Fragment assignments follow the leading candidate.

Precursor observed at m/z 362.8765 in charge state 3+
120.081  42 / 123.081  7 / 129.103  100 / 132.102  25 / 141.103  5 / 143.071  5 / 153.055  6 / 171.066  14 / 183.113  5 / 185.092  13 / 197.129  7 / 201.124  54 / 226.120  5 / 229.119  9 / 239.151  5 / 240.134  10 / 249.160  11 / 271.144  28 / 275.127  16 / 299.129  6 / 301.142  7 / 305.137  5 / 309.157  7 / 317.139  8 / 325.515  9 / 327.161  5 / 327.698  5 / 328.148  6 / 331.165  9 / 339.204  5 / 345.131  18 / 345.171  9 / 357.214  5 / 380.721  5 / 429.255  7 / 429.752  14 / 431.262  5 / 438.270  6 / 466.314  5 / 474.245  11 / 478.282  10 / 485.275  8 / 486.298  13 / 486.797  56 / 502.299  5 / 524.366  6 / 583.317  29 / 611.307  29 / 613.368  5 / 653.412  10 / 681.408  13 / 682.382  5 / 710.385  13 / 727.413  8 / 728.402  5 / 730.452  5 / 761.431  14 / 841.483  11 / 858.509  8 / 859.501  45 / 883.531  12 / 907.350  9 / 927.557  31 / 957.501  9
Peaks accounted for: 132.102 = y1, 201.124 = a2, 229.119 = b2, 339.204 = b3-H2O, 357.214 = b3, 429.752 = y7^2+, 485.275 = b4, 486.298 = y8^2+, 613.368 = b5, 841.483 = b7, 858.509 = y7
Interpretation: DLKQKVENL (confidence 95%)
PTMs: none
Molecular formula: C47H83N13O16
Calculated mass: 1085.6081 Da
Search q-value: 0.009
Protein match: General transcription factor II-I (GTF2I, P78347)
Location: 732-740
Stretches of unproven order: V6-E7

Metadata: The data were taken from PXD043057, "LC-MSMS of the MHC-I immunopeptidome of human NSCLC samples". Origin (species): Homo sapiens. Experimental condition: material: lung tumor tissue; clinical group: non-small cell lung carcinoma; extract: MHC class I immunoprecipitation (W6/32), eluted peptides. Prep note: protease digestion skipped. The experiment used orbitrap as its mass spectrometer.